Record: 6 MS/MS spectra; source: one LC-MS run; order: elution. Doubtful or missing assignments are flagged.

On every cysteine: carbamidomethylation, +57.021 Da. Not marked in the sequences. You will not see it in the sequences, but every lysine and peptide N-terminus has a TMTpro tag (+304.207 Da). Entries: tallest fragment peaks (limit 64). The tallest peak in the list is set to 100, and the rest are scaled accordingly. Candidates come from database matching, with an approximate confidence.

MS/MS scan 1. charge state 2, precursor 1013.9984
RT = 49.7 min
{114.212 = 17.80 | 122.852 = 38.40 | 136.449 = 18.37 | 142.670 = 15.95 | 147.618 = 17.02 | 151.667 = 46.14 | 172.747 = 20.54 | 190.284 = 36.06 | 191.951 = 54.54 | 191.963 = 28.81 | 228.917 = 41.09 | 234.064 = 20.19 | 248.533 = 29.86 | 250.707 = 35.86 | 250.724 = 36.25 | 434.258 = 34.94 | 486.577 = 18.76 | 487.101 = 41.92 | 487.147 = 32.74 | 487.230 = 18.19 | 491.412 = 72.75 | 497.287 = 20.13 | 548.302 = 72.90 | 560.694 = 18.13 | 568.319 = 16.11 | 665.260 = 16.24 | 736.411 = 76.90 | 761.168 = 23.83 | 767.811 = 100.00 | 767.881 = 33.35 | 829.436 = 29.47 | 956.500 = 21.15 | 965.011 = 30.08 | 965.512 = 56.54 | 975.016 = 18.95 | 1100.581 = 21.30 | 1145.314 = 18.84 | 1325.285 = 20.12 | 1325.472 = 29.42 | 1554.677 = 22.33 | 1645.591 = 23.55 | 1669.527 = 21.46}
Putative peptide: ENPPSPPTS(+79.97)PAAPQPR, probability 0.80; alternatively ENPPSPPT(+79.97)SPAAPQPR, probability 0.05
Source protein: Swi5-dependent recombination DNA repair protein 1 homolog (Sfr1, Q8BP27)
Marked peaks (best match):
- 497.287: y(4)
- 568.319: y(5)
- 736.411: y(7)
- 434.258: b(1)
- 548.302: b(2)
- 829.436: b(5)
- 1100.581: y(11)-H3PO4
- 965.011: p-H3PO4²⁺
- 965.512: p-H3PO4²⁺ isotope

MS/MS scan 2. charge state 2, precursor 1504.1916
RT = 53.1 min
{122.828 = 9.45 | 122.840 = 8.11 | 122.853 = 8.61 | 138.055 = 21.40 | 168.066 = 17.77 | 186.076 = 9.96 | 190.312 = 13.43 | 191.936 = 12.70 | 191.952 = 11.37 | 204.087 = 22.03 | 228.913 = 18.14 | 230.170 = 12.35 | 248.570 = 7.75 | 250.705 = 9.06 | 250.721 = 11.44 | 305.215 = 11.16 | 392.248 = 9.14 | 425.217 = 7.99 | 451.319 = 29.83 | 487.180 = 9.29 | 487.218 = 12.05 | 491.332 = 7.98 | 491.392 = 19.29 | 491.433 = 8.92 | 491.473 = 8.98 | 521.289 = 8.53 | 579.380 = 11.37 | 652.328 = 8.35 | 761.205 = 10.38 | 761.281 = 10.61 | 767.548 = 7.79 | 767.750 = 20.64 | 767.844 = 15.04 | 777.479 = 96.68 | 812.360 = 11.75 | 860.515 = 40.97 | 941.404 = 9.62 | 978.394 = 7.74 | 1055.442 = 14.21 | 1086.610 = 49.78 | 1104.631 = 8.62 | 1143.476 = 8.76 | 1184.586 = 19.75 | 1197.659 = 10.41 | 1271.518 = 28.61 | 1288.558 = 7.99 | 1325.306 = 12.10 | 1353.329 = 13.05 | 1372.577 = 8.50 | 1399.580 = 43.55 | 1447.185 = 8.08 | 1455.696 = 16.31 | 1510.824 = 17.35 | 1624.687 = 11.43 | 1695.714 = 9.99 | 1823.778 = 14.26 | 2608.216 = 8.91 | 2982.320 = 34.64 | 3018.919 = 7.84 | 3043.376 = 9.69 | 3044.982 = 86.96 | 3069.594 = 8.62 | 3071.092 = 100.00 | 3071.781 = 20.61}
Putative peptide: SEMCENSEQPQAQPET(+79.97)PTQK, probability 0.99
Modified residues: phosphorylation on T16 | Mass error: +3.0 ppm | Backbone bonds with an ion: 14 of 19 | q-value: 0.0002 | Source protein: Reticulon-3 (Rtn3, Q9ES97) | Location: 509-528 | Residues the ladder does not order: S7-E8, P10-Q11, P14-T16, P17-T18
Marked peaks:
- 451.319: y(1)
- 579.380: y(2)
- 777.479: y(4)
- 1184.586: y(7)
- 392.248: b(1)
- 521.289: b(2)
- 652.328: b(3)
- 812.360: b(4)
- 941.404: b(5)
- 1055.442: b(6)
- 1271.518: b(8)
- 1399.580: b(9)
- 1624.687: b(11)
- 1695.714: b(12)
- 1823.778: b(13)
- 860.515: y(5)-H3PO4
- 1086.610: y(7)-H3PO4
- 1510.824: y(11)-H3PO4
- 425.217: QPQA internal
- 305.215: whole tag

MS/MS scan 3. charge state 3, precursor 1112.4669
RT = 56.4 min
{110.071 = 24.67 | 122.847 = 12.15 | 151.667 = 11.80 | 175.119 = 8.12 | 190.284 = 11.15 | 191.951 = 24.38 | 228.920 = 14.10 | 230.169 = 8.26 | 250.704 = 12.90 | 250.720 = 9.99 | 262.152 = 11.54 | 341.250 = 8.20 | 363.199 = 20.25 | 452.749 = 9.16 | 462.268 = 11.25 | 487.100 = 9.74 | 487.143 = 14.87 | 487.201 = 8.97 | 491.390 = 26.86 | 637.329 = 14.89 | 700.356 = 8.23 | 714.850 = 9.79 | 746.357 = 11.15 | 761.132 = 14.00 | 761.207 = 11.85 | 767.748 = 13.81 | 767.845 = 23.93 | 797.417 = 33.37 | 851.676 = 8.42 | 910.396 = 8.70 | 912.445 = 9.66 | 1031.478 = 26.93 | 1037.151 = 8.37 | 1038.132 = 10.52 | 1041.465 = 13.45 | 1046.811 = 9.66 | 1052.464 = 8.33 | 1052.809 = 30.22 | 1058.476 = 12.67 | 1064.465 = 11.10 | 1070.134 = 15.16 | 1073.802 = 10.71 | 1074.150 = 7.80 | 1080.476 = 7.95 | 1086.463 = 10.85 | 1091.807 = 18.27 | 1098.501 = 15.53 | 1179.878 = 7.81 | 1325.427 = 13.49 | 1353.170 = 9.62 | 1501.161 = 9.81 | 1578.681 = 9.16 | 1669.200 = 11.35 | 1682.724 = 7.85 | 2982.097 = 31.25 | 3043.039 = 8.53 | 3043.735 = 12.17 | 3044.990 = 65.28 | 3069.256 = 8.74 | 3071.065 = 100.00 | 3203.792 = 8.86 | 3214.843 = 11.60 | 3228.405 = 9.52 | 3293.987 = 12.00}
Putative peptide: M(+15.99)GGAIT(+79.97)AASCNHSSSM(+15.99)EEGEDSTFVTSR, probability 0.40; alternatively M(+15.99)GGAITAASCNHSS(+79.97)SM(+15.99)EEGEDSTFVTSR, probability 0.20; alternatively M(+15.99)GGAITAASCNHSSS(+79.97)M(+15.99)EEGEDSTFVTSR, probability 0.15; alternatively M(+15.99)GGAITAASCNHS(+79.97)SSM(+15.99)EEGEDSTFVTSR, probability 0.15
Source protein: Leucine zipper protein 1 (Luzp1, Q8R4U7) | Location: 1002-1029
Marked peaks (best match):
- 175.119: y(1)
- 262.152: y(2)
- 363.199: y(3)
- 462.268: y(4)
- 797.417: y(7)
- 912.445: y(8)
- 1098.501: y(10)
- 637.329: b(4)
- 110.071: Imm-H

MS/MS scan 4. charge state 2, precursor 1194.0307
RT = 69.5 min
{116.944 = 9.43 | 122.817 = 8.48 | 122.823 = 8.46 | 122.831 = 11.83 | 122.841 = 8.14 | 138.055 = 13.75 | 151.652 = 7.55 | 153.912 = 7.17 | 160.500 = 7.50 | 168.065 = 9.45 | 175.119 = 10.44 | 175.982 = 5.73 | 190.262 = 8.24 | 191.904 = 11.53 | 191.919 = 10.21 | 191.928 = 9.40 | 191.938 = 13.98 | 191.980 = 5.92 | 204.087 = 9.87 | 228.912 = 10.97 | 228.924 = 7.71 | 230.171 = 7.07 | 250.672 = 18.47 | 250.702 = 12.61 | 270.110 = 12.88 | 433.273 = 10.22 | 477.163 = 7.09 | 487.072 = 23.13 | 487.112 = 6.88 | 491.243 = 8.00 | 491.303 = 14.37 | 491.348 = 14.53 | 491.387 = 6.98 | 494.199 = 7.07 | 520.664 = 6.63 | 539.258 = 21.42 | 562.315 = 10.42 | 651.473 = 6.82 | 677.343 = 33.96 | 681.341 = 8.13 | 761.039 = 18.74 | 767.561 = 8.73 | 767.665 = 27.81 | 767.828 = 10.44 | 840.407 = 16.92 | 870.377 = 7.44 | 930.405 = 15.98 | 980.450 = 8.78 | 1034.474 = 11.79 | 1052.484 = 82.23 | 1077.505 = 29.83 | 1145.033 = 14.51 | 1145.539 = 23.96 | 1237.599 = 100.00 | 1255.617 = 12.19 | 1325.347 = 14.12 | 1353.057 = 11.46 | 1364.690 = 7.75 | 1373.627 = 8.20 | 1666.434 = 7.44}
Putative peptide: GAEDYPDPPLPHSYSS(+79.97)DR, probability 0.40; alternatively GAEDYPDPPLPHS(+79.97)YSSDR, probability 0.25; alternatively GAEDYPDPPLPHSYS(+79.97)SDR, probability 0.25
Source protein: Sorbin and SH3 domain-containing protein 2 (Sorbs2, Q3UTJ2) | Location: 1083-1100
Marked peaks (best match):
- 175.119: y(1)
- 433.273: b(2)
- 562.315: b(3)
- 677.343: b(4)
- 840.407: b(5)
- 1052.484: b(7)
- 930.405: y(8)-H3PO4
- 1237.599: y(11)-H3PO4
- 1034.474: b(7)-H2O
- 1145.033: p-H3PO4²⁺
- 1145.539: p-H3PO4²⁺ isotope

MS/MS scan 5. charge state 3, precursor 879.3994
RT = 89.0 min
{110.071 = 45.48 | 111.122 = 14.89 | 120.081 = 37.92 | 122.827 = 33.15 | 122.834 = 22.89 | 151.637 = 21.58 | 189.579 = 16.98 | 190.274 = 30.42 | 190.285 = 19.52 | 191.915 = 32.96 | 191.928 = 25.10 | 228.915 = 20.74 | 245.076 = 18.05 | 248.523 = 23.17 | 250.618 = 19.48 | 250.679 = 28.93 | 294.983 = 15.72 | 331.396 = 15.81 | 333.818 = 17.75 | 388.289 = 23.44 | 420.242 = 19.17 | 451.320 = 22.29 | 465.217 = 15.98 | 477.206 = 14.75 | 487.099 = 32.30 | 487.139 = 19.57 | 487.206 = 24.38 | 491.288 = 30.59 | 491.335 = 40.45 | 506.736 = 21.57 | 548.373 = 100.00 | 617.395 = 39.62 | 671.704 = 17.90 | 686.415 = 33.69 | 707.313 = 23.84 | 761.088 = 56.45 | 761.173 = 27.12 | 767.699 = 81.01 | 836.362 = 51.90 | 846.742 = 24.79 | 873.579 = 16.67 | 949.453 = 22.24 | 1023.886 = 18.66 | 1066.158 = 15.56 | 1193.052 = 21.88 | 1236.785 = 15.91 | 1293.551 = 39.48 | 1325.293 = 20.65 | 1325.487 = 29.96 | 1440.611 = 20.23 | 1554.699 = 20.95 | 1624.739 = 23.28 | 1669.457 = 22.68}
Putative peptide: DGDDEINDDFLAHCS(+79.97)PK, probability 0.99
Modified residues: phosphorylation on S15 | Mass error: +0.2 ppm | Backbone bonds with an ion: 9 of 16 | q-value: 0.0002 | Source protein: Neurite extension and migration factor (Nexmif, Q5DTT1) | Location: 1016-1032 | Residues the ladder does not order: G2-D4, N7-D9, L11-A12, H13-S15
Marked peaks:
- 451.320: y(1)
- 548.373: y(2)
- 506.736: y(5)²⁺
- 420.242: b(1)
- 707.313: b(4)
- 836.362: b(5)
- 949.453: b(6)
- 1293.551: b(9)
- 1440.611: b(10)
- 1624.739: b(12)
- 617.395: y(3)-H3PO4
- 846.742: p-H3PO4³⁺
- 110.071: Imm-H
- 120.081: Imm-F

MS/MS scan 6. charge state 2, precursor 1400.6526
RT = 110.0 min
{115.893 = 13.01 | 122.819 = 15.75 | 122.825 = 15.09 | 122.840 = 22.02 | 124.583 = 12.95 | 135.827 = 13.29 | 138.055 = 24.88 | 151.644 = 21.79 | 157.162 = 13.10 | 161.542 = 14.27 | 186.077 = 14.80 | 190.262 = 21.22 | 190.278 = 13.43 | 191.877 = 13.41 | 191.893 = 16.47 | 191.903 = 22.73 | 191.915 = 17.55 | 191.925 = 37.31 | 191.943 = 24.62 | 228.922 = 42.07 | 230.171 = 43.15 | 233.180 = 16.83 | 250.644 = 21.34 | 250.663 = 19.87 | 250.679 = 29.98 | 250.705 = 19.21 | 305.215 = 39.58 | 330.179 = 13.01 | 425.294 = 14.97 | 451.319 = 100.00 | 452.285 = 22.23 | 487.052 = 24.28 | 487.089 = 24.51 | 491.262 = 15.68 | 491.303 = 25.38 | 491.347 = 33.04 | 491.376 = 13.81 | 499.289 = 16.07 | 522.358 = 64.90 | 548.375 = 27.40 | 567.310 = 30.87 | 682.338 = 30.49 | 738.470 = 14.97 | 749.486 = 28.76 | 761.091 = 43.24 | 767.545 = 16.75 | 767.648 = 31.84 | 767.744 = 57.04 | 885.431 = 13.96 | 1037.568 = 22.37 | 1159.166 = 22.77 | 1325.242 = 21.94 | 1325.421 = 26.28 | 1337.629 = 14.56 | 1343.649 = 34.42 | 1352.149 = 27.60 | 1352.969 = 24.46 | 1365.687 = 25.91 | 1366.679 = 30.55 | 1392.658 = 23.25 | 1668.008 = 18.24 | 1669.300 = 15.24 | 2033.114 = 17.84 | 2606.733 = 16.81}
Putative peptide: FDDS(+79.97)DTEQIAEEGDDNLAK, probability 0.75; alternatively FDDSDT(+79.97)EQIAEEGDDNLAK, probability 0.15
Source protein: 1-phosphatidylinositol 3-phosphate 5-kinase (Pikfyve, D3Z5N5) | Location: 483-501
Marked peaks (best match):
- 451.319: y(1)
- 522.358: y(2)
- 749.486: y(4)
- 1365.687: y(10)
- 452.285: b(1)
- 567.310: b(2)
- 682.338: b(3)
- 1337.629: b(9)-H3PO4
- 305.215: whole tag
- 1366.679: y(10) isotope

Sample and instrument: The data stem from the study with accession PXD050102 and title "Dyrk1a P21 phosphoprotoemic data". The sample under study is from Mus musculus. Experimental condition: material: whole brain; time: postnatal day 21; extract: phosphopeptide immunoaffinity enrichment. The protein sample was treated with trypsin for digestion. Spectra from Orbitrap Fusion, fragmentation method HCD.